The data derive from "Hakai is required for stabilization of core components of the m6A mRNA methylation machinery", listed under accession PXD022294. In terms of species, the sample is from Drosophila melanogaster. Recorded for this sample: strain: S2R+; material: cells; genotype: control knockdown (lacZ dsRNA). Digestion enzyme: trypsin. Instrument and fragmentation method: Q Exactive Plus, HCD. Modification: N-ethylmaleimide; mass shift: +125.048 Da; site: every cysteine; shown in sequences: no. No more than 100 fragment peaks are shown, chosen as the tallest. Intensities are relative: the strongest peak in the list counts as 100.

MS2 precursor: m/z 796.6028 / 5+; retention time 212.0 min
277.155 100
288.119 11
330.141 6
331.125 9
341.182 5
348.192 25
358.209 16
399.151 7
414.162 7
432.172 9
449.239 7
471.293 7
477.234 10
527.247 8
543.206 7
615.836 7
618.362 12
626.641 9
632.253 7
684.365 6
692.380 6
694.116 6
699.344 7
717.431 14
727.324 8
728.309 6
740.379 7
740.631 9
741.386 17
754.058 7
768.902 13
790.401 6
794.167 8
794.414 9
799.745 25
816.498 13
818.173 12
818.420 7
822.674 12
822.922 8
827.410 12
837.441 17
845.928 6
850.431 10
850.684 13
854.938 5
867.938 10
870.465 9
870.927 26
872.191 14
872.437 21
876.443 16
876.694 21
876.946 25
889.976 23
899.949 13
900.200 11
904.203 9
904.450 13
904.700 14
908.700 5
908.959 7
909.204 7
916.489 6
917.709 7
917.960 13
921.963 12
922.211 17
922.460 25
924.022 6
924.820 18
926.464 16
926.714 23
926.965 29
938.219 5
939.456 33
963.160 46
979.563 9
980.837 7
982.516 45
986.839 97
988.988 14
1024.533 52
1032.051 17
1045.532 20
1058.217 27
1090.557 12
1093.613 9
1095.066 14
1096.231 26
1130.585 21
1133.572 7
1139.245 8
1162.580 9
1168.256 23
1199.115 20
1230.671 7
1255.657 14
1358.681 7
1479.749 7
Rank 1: YLAESENTLADYVLHAVLVHSGDNHGGHYVVFINPK (99%)
Modified residues: none
Chemical formula: C181H268N48O54
Monoisotopic mass: 3977.9701 Da
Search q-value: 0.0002
From protein: Ubiquitin carboxyl-terminal hydrolase 7 (Usp7, Q9VYQ8)
Residues: 463-498
Neutral mass: 3977.978 Da
Residues whose order the peaks leave open: Y1-L2, G22-D23, G26-H28, N34-K36
Labelled peaks:
277.155  b2
288.119  internal AES
331.125  internal SEN
341.182  y3-NH3
348.192  b3
358.209  y3
432.172  internal SENT
449.239  a4
471.293  y4
477.234  b4
615.836  y11²⁺
618.362  y5
626.641  y17³⁺
684.365  y12²⁺
717.431  y6
741.386  y13²⁺
754.058  y21³⁺
799.745  y22³⁺
816.498  y7
827.410  y15²⁺
837.441  y23³⁺
870.465  y24³⁺
870.927  y16²⁺
924.820  y25³⁺
939.456  y17²⁺
963.160  y26³⁺
979.563  y8
986.839  y27³⁺
988.988  y18²⁺
1024.533  y28³⁺
1045.532  y19²⁺
1058.217  y29³⁺
1095.066  y20²⁺
1096.231  y30³⁺
1130.585  y21²⁺
1139.245  y31³⁺
1168.256  y32³⁺
1199.115  y22²⁺
1230.671  y11
1255.657  y23²⁺
1479.749  y27²⁺